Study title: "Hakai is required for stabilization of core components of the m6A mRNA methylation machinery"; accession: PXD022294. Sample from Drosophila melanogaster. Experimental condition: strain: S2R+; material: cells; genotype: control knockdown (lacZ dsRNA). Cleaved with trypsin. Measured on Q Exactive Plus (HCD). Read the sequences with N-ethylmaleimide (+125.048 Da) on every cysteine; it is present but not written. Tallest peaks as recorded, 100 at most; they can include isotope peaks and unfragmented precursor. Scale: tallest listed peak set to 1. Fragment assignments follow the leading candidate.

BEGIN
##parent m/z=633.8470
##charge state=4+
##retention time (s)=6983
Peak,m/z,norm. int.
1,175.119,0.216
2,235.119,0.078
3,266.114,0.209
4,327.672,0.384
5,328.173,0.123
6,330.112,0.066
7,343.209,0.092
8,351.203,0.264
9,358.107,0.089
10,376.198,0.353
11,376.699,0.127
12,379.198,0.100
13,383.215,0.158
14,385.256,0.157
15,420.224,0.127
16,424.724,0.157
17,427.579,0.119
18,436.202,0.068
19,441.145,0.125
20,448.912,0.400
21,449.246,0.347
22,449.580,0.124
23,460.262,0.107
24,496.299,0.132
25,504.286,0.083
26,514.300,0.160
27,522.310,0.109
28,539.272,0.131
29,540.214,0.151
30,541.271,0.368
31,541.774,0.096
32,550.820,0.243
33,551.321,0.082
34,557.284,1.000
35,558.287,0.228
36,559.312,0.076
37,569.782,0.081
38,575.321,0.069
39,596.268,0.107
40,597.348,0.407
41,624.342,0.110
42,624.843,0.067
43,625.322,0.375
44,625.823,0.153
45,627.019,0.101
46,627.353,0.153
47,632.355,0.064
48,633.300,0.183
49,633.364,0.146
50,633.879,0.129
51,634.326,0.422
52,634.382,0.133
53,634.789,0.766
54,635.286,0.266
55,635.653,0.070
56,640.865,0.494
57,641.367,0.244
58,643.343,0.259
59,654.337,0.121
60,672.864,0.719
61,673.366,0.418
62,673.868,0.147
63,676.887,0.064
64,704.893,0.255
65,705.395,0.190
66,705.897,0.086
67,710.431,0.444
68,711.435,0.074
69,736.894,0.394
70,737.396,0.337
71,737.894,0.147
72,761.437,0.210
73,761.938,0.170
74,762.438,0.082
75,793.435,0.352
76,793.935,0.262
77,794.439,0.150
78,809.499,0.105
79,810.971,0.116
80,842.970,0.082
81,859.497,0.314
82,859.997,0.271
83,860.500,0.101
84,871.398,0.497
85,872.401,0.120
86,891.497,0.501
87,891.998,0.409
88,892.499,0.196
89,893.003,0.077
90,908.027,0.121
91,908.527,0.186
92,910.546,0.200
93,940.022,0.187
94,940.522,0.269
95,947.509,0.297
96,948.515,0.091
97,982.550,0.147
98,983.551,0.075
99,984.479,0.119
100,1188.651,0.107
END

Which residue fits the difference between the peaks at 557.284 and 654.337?
The peaks are 97.053 apart, matching proline (P) with residue mass 97.053.

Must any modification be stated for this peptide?
Yes (oxidation on M15).

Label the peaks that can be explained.
y1: 175.119
y9^2: 522.310
y10^2: 550.820
y11^2: 624.342
y12^2: 672.864
y12^3: 448.912
y14^2: 736.894
y15^2: 793.435
y16^2: 842.970
y17^2: 891.497
y18^2: 940.022
y18^3: 627.019
y23^4: 575.321
b2: 235.119
b6: 557.284
b7: 654.337
b7^2: 327.672
b8^2: 376.198
b9^2: 424.724
b10: 947.509
b12^2: 559.312
b13: 1188.651
y12-CH4SO^2: 640.865
y14-CH4SO^2: 704.893
y15-CH4SO^2: 761.437
y16-CH4SO^2: 810.971
y17-CH4SO^2: 859.497
y18-CH4SO^2: 908.027
b6-H2O: 539.272
PPPAG internal: 420.224
b7^2 iso1: 328.173
b8^2 iso1: 376.699
y12^3 iso1: 449.246
y12^3 iso2: 449.580
y10^2 iso1: 551.321
b6 iso1: 558.287
y11^2 iso1: 624.843
y18^3 iso1: 627.353
y12-CH4SO^2 iso1: 641.367
y12^2 iso1: 673.366
y12^2 iso2: 673.868
y14-CH4SO^2 iso1: 705.395
y14-CH4SO^2 iso2: 705.897
y14^2 iso1: 737.396
y14^2 iso2: 737.894
y15-CH4SO^2 iso1: 761.938
y15-CH4SO^2 iso2: 762.438
y15^2 iso1: 793.935
y15^2 iso2: 794.439
y17-CH4SO^2 iso1: 859.997
y17-CH4SO^2 iso2: 860.500
y17^2 iso1: 891.998
y17^2 iso2: 892.499
y17^2 iso3: 893.003
y18-CH4SO^2 iso1: 908.527
y18^2 iso1: 940.522
b10 iso1: 948.515

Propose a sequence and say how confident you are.
HPPPAGPPPVIGAPM[+15.9949]GPPPPLPNRR - confident, 99%